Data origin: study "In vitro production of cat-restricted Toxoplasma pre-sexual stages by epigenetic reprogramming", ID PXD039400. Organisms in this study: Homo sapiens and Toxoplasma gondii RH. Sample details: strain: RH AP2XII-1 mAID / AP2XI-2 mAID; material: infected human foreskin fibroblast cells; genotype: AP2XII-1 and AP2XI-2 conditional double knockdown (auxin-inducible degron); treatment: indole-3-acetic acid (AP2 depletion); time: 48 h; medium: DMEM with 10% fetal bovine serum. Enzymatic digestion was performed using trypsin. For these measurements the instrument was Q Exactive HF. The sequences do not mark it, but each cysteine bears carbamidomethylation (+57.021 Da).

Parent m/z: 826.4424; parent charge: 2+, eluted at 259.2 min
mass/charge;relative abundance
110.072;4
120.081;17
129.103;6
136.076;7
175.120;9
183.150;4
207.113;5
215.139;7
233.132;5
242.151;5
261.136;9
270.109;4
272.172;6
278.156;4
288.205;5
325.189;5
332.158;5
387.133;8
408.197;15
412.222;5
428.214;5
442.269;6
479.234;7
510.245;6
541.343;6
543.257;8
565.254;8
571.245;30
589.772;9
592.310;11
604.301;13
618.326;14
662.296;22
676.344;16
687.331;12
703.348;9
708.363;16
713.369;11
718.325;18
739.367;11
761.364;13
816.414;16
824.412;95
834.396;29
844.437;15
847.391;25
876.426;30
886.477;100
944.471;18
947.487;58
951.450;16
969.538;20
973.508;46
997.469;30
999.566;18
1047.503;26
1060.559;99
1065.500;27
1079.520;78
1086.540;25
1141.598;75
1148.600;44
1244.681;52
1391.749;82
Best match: M(+15.99)LFALLLTDESLNR (confidence 99%)
Chemical formula: C73H122N18O23S; Monoisotopic mass: 1650.8651 Da; Mass error: +3.1 ppm; Share of listed intensity explained: 28%; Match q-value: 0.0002; From protein: Protein phosphatase 2C, putative (BN1205_088560, B9QPL6); Position in protein: 446-459; Precursor neutral mass: 1650.870 Da
Ions assigned: 120.081 is immonium F, 175.120 is y1, 233.132 is a2, 408.197 is b3, 479.234 is b4, 592.310 is b5, 618.326 is y5, 834.396 is y7, 947.487 is y8, 1060.559 is y9, 1244.681 is y11, 1391.749 is y12